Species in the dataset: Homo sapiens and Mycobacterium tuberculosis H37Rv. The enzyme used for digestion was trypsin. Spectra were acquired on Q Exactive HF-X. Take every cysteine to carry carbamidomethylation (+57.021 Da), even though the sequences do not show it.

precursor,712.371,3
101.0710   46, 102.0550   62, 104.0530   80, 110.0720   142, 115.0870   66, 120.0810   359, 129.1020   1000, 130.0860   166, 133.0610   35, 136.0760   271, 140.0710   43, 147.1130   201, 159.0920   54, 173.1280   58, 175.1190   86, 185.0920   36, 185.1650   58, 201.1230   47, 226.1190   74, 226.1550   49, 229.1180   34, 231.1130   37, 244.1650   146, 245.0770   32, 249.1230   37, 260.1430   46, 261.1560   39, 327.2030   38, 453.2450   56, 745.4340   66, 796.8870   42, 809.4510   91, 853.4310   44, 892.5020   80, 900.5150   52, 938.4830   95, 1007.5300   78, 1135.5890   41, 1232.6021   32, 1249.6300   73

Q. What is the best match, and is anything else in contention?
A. {"MKGLIDEVNQDFTNRINK": "99%"}

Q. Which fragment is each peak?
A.
* 101.0710 = immonium Q
* 102.0550 = immonium E
* 104.0530 = immonium M
* 120.0810 = immonium F
* 129.1020 = y(1)-H2O
* 130.0860 = y(1)-NH3
* 147.1130 = y(1)
* 260.1430 = b(2)
* 261.1560 = y(2)
* 745.4340 = y(6)
* 796.8870 = y(13)++
* 853.4310 = y(14)++
* 892.5020 = y(7)
* 938.4830 = y(16)++
* 1007.5300 = y(8)
* 1135.5890 = y(9)
* 1232.6021 = y(10)-NH3
* 1249.6300 = y(10)

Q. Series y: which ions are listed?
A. y1, y2, y6, y7, y8, y9, y10, y13, y14 and y16.